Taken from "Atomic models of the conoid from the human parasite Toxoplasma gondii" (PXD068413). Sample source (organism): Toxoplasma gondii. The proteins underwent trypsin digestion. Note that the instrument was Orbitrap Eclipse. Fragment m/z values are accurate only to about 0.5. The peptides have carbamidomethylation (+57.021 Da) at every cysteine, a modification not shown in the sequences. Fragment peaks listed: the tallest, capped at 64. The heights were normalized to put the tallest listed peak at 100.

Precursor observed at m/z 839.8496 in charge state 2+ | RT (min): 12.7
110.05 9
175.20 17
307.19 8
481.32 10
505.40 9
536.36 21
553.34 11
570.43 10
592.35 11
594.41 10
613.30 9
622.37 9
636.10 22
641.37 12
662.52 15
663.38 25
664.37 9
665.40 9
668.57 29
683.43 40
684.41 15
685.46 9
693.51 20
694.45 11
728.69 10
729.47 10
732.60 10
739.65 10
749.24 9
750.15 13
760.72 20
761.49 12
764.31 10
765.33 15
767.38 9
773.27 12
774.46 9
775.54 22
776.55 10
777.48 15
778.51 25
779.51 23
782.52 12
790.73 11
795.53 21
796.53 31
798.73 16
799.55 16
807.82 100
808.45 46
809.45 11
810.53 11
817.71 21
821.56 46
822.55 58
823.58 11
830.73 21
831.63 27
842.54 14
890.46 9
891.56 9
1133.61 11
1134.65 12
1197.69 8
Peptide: SAGQHCM[Oxidation]LN[Deamidated]ASGGSER, probable
Modified residues: oxidation on M7 and deamidation on N9
Theoretical neutral mass: 1677.6835 Da
Precursor error: +0.7 ppm
Bond coverage: 10 of 15
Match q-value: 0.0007
Organism: Toxoplasma gondii
Residues the ladder does not order: A2-G3, M7-L8, G12-E15
Fragment assignments:
mz,ion
175.20,y(1)
505.40,y(5)
592.35,y(6)
663.38,y(7)
778.51,y(8)
668.57,y(12)²⁺
732.60,y(13)²⁺
796.53,y(15)²⁺
481.32,b(5)
641.37,b(6)
613.30,a(6)
110.05,H immonium
664.37,y(7) M+1